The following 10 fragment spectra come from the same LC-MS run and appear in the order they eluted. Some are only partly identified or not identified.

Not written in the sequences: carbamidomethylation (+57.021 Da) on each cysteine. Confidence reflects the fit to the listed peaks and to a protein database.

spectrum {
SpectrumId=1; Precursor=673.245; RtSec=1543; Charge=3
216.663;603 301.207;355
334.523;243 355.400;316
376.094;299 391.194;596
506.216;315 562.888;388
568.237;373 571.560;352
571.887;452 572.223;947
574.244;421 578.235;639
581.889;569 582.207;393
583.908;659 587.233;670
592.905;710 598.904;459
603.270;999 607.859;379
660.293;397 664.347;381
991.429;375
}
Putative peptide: none found
Neutral mass: 2016.713 Da

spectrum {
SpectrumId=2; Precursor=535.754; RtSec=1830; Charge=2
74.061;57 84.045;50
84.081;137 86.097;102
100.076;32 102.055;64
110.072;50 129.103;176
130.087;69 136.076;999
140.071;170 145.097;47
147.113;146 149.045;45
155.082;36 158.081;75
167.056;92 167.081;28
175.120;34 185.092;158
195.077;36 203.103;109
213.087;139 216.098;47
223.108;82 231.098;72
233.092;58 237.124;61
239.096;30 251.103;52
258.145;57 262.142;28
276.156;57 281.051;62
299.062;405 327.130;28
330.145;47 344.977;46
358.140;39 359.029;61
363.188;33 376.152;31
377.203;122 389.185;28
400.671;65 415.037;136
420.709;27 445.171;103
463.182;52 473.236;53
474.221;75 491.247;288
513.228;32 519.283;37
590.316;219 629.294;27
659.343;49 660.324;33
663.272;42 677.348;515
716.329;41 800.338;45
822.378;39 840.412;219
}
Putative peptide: ETYSVNTEK
Chance of being right: 0.99
Next best: -
Mods: none
Theoretical neutral mass: 1069.4928 Da
Intensity explained: 64%
From protein: Uncharacterized protein (PBR_0747, D8DT66)
Neutral mass: 1069.493 Da
Assignments: 136.08 imm Y | 677.35 y6 | 491.25 y4 | 590.32 y5 | 840.41 y7 | 129.10 y1-H2O | 147.11 y1 | 213.09 b2-H2O | 84.08 imm K-NH3 | 377.20 y3 | 203.10 a2 | 223.11 int YS-CO | 474.22 y4-NH3 | 231.10 b2 | 130.09 y1-NH3 | 102.06 a1 | 237.12 y4-H2O++ | 233.09 int YS-H2O | 276.16 y2 | 258.15 y2-H2O | 74.06 imm T | 473.24 y4-H2O | 463.18 b4-H2O | 251.10 int YS | 84.05 imm E-H2O | 659.34 y6-H2O | 216.10 int NT | 660.32 y6-NH3 | 376.15 b3-H2O | 420.71 y7++

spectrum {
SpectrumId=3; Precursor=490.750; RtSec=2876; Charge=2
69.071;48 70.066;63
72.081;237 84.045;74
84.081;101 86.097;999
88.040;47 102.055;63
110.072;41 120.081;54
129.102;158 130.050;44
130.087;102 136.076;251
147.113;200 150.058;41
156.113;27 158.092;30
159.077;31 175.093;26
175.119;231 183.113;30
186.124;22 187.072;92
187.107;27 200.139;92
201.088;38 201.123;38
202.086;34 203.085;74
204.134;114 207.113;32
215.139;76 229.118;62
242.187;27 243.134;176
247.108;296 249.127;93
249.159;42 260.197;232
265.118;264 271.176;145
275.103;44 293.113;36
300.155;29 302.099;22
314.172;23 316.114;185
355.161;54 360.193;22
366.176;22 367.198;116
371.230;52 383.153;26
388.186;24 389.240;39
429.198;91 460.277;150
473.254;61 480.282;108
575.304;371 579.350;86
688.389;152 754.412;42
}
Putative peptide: no reliable match
Neutral mass: 979.485 Da

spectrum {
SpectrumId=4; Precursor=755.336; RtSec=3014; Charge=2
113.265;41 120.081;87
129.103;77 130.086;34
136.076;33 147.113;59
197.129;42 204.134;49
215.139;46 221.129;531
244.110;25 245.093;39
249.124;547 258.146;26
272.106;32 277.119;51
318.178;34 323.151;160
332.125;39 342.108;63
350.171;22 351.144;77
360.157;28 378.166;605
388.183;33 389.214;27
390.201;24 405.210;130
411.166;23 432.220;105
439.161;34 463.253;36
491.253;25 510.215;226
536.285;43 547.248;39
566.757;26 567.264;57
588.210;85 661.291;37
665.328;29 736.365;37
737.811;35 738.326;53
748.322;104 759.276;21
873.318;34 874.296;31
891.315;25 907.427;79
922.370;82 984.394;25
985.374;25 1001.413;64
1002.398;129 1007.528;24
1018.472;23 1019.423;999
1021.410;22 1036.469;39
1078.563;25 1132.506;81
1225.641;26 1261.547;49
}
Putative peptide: none found
Neutral mass: 1508.657 Da

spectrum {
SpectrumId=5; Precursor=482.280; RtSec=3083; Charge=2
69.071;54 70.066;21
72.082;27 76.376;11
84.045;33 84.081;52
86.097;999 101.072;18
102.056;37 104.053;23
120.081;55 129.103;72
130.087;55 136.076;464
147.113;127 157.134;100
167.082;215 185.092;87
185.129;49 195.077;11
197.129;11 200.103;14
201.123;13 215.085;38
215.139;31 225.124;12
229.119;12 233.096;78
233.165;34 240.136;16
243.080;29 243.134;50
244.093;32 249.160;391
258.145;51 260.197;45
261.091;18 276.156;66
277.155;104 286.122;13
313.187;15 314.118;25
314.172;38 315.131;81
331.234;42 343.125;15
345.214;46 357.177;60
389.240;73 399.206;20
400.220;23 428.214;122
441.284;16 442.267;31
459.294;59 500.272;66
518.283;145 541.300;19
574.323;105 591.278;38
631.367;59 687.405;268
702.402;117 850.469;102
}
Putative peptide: IYIDQAIK
Chance of being right: 0.99
Next best: -
Mods: none
Theoretical neutral mass: 962.5437 Da
Intensity explained: 68%
From protein: Putative tetratricopeptide repeat domain protein (PBR_2360, D8DU85)
Neutral mass: 962.545 Da
Assignments: 86.10 imm L/I | 136.08 imm Y | 249.16 a2 | 687.41 y6 | 147.11 y1 | 428.21 int IDQA | 574.32 y5 | 277.16 b2 | 850.47 y7 | 157.13 int AI-CO | 315.13 int DQA | 129.10 y1-H2O | 357.18 int IDQ | 459.29 y4 | 130.09 y1-NH3 | 84.08 imm K-NH3 | 185.13 int AI | 260.20 y2 | 331.23 y3 | 84.05 imm Q-NH3 | 244.09 int DQ | 442.27 y4-NH3 | 101.07 imm Q | 441.28 y4-H2O | 313.19 int QAI | 200.10 int QA | 201.12 int ID-CO | 229.12 int ID
Apparently also in the isolation window: EMAIELEK, charge 2, m/z 481.75; its peaks: 261.09 b2 | 276.16 y2 | 389.24 y3 | 518.28 y4 | 631.37 y5 | 702.40 y6

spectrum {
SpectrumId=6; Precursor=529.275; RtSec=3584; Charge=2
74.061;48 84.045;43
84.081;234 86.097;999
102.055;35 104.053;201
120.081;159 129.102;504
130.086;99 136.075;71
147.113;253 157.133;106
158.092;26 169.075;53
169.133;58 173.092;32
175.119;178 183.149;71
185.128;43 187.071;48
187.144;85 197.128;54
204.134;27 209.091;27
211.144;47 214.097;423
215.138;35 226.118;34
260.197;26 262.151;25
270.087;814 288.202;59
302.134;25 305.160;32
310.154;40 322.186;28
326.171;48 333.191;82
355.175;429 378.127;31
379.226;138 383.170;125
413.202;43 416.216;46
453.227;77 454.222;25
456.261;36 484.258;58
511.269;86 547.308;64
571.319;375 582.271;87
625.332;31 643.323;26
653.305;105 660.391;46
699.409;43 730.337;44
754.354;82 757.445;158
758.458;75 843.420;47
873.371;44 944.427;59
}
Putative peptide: none found
Neutral mass: 1056.535 Da

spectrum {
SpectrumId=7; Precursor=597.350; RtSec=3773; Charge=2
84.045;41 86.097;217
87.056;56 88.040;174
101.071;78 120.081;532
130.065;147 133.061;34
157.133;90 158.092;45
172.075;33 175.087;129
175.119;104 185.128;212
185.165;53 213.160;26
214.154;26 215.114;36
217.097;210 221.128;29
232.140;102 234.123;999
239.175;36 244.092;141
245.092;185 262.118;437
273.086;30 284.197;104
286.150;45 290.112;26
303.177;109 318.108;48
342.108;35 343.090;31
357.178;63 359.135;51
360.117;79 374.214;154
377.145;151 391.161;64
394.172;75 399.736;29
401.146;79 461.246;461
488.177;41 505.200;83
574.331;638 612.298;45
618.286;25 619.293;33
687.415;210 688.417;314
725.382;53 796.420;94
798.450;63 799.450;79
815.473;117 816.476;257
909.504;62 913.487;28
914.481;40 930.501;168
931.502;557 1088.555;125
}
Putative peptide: unidentified
Neutral mass: 1192.685 Da
Several fragments fit a peptide of similar m/z: NFDQILSAAGR, charge 2, m/z 596.31; its peaks: 175.12 y1 | 232.14 y2 | 262.12 b2 | 303.18 y3 | 374.21 y4 | 377.15 b3 | 461.25 y5 | 505.20 b4 | 574.33 y6 | 618.29 b5 | 687.42 y7 | 815.47 y8 | 930.50 y9

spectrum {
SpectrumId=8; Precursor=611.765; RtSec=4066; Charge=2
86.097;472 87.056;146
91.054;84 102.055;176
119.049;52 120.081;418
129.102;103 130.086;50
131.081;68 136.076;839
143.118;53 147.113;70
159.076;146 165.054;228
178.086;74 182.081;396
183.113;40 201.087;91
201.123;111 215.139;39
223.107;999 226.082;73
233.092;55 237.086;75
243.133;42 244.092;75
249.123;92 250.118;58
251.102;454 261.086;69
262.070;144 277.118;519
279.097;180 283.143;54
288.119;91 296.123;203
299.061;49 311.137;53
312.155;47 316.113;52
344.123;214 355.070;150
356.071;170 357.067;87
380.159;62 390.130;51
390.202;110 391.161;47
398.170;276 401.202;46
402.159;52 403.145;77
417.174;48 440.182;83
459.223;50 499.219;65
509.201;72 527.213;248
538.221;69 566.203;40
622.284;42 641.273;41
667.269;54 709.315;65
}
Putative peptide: SYFEISAENY
Chance of being right: 0.85
Next best: none of these (0.15)
Mods: none
Theoretical neutral mass: 1221.5190 Da
Intensity explained: 76%
From protein: Rubrerythrin (PBR_1196, D8DZ85)
Neutral mass: 1221.515 Da
Assignments: 223.11 a2 | 136.08 imm Y | 277.12 int FE | 86.10 imm L/I | 251.10 b2 | 120.08 imm F | 182.08 y1 | 398.17 b3 | 527.21 b4 | 296.12 y2 | 279.10 y2-NH3 | 102.06 imm E | 159.08 int SA | 87.06 imm N | 201.12 int IS | 390.20 int FEI | 249.12 int FE-CO | 288.12 int SAE | 201.09 int AE | 440.18 int YFE | 244.09 int EN | 226.08 int EN-H2O | 509.20 b4-H2O | 131.08 int SA-CO | 709.32 b6-H2O | 499.22 a4 | 380.16 b3-H2O | 233.09 b2-H2O | 283.14 int YF-CO | 311.14 int YF | 402.16 int SAEN | 401.20 int EISA | 243.13 int EI | 622.28 b5-H2O | 183.11 int IS-H2O | 566.20 y5-NH3 | 215.14 int EI-CO

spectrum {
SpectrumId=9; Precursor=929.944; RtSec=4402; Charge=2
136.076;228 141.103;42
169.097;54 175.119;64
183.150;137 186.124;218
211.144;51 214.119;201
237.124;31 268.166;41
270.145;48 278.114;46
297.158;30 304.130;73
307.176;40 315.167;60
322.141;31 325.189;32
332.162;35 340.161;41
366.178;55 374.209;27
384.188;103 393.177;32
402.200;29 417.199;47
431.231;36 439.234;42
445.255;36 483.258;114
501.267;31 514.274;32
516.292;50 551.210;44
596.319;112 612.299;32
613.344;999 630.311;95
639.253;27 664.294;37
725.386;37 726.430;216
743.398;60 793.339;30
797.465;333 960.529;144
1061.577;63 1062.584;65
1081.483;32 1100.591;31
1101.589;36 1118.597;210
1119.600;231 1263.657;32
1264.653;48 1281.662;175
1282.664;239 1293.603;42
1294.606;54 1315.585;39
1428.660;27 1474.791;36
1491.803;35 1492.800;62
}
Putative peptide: YPAVISFTNNIMSNCK
Chance of being right: 0.70
Next best: none of these (0.30)
Neutral mass: 1857.873 Da
Assignments: 613.34 b6-H2O | 136.08 imm Y | 268.17 int PAV | 1315.59 y11 | 431.23 b4 | 332.16 b3 | 1081.48 y9 | 1428.66 y12
Apparently also in the isolation window: NVTSVEINGTYNPIYGTYAIPAGNVR, charge 3, m/z 928.47; its peaks: 175.12 y1 | 214.12 b2 | 315.17 b3 | 402.20 b4 | 445.26 y4 | 501.27 b5 | 516.29 y5 | 630.31 b6 | 726.43 y7 | 743.40 b7 | 797.47 y8 | 960.53 y9 | 1061.58 y10 | 1118.60 y11 | 1281.66 y12 | 1491.80 y14

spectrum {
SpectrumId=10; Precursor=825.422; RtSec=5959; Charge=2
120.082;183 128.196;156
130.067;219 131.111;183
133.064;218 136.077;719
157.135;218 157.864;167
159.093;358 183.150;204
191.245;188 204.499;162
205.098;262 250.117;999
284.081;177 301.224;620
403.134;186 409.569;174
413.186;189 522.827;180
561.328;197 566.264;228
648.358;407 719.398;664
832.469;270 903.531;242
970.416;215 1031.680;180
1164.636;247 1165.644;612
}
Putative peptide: no peptide assigned
Neutral mass: 1648.829 Da

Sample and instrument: Organism of origin: Segatella baroniae B14. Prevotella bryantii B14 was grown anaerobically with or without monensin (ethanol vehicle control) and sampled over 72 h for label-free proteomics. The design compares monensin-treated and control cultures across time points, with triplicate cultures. Experimental condition: strain: B14; material: cells; medium: M2-B. Proteolysis was carried out with trypsin. The instrument in this experiment was Q Exactive HF; ions were fragmented by HCD.